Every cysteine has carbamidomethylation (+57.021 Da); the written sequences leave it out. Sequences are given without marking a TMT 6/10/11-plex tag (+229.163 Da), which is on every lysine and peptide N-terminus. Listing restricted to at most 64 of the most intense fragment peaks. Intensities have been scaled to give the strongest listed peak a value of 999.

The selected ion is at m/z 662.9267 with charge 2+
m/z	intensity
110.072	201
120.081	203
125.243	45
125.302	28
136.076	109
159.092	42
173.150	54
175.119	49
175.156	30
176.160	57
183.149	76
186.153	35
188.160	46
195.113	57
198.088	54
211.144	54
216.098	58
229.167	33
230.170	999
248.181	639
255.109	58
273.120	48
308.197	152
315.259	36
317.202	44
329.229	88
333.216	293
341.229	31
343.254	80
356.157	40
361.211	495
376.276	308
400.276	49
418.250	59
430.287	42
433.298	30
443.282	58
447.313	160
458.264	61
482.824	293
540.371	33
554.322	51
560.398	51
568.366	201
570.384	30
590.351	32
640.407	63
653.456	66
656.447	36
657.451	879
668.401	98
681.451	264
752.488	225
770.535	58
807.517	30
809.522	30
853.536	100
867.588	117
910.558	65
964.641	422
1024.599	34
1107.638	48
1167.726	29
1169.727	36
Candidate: MPPIPLAK (99%)
Formula: C57[13C]8H111N11[15N]2O13S
Mass error: +2.6 ppm
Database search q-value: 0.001
Protein: Protein disulfide-isomerase (pdia4, A0A8C5CLM6)
Measured neutral mass: 1323.839 Da
Labelled peaks:
110.072	201	?
120.081	203	?
125.243	45	?
125.302	28	?
136.076	109	?
159.092	42	?
173.150	54	?
175.119	49	?
175.156	30	?
176.160	57	?
183.149	76	PI-28 internal
186.153	35	?
188.160	46	?
195.113	57	PP internal
198.088	54	?
211.144	54	PI internal
216.098	58	?
229.167	33	?
230.170	999	intact tag
248.181	639	?
255.109	58	?
273.120	48	?
308.197	152	PPI internal
315.259	36	?
317.202	44	?
329.229	88	y4^2+
333.216	293	a1
341.229	31	?
343.254	80	?
356.157	40	?
361.211	495	b1
376.276	308	y1
400.276	49	?
418.250	59	?
430.287	42	y2-17
433.298	30	?
443.282	58	?
447.313	160	y2
458.264	61	b2
482.824	293	y7^2+
540.371	33	?
554.322	51	?
560.398	51	y3
568.366	201	?
570.384	30	?
590.351	32	?
640.407	63	a4
653.456	66	?
656.447	36	?
657.451	879	y4
668.401	98	b4
681.451	264	?
752.488	225	?
770.535	58	y5
807.517	30	?
809.522	30	?
853.536	100	?
867.588	117	y6
910.558	65	?
964.641	422	y7
1024.599	34	?
1107.638	48	?
1167.726	29	?
1169.727	36	?

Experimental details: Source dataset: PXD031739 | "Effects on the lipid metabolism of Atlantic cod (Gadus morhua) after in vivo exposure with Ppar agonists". The specimen is from Gadus morhua. Protein cleavage by trypsin. The instrument was Q Exactive, and the fragmentation method was HCD.